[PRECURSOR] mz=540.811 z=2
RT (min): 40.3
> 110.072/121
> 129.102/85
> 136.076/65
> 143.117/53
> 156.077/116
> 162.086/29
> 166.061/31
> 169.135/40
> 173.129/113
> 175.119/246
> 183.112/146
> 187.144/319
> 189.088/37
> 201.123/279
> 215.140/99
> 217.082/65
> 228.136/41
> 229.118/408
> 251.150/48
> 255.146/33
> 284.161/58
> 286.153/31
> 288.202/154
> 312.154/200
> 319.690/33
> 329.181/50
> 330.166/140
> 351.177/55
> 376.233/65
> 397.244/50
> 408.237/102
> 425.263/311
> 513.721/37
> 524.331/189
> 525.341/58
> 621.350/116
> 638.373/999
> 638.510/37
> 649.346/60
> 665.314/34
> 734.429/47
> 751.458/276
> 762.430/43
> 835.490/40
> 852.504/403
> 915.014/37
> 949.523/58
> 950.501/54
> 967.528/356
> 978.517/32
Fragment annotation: 175.12 y1+, 288.20 y2+, 425.26 y3+, 524.33 y4+, 638.37 y5+, 319.69 y5++, 751.46 y6+, 376.23 y6++, 852.50 y7+, 967.53 y8+, 229.12 b2+, 330.17 b3+, 408.24 y3-NH3+, 621.35 y5-NH3+, 734.43 y6-NH3+, 949.52 y8-H2O+, 950.50 y8-NH3+, 312.15 b3-H2O+, 201.12 a2+, 187.14 TI-CO internal, 189.09 DT-CO internal, 215.14 TI internal, 217.08 DT internal, 228.14 IN internal, 251.15 HL internal, 329.18 TIN internal, 351.18 NVH internal, 110.07 H immonium
Interpretation: LDTINVHLR
Probability correct: 0.99
Modifications: none | Chemical formula: C47H81N15O14 | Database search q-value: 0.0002 | Protein: Lysosomal alpha-glucosidase (GAA, P10253) | Residues: 811-819 | Protein's organism: Homo sapiens | Specificity: one end was not made by the enzyme

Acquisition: This sample is of Homo sapiens origin. The sample: material: urine; method: Orbitrap Exploris 480, FAIMS 3 compensation voltages, 180 min gradient. The protein sample was treated with trypsin for digestion. Fragmentation: HCD.